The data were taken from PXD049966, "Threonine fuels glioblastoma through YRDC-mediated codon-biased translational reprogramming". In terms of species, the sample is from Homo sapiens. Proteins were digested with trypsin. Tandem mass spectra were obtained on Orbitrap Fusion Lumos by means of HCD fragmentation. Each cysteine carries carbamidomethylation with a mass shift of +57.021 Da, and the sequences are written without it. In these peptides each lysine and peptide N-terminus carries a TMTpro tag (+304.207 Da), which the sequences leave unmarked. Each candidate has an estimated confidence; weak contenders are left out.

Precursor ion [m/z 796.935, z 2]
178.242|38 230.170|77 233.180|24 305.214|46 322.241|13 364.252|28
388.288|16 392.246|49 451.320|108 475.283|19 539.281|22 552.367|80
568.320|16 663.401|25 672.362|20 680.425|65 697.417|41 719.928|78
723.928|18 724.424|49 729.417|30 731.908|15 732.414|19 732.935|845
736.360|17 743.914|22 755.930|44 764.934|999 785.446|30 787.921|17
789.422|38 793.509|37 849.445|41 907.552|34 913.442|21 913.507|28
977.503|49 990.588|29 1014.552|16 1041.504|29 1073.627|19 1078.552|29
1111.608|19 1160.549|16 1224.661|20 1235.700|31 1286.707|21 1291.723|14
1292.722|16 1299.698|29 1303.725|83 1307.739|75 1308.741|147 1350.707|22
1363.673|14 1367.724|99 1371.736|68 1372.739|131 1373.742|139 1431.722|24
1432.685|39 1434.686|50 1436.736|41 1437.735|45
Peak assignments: y(1) +K 451.320, y(2) +T 552.367, y(3) +Q 680.425, y(4) +L 793.509, y(5) +N 907.552, b(1) +S 392.246, b(2) +M(ox) 539.281, b(5) +M(ox)NL 913.442, b(6) +Q 1041.504, y(3)-NH3 663.401, y(6)-CH4SO 990.588, b(2)-CH4SO 475.283, b(4)-CH4SO 736.360, b(5)-CH4SO 849.445, b(6)-CH4SO 977.503, b(7)-CH4SO 1078.552, a(1) 364.252, prec-CH4SO++ 764.934, cleaved tag 305.214
Best hit: SM(ox)M(ox)NLQTK
Estimated confidence: fairly confident
Mods: oxidation on M2 and oxidation on M3
Chemical formula: C54[13C]14H119N13[15N]4O21S2
Calculated monoisotopic mass: 1591.8559 Da
Intensity explained: 39%
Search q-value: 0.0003
Species: Homo sapiens
Measured neutral mass: 1591.855 Da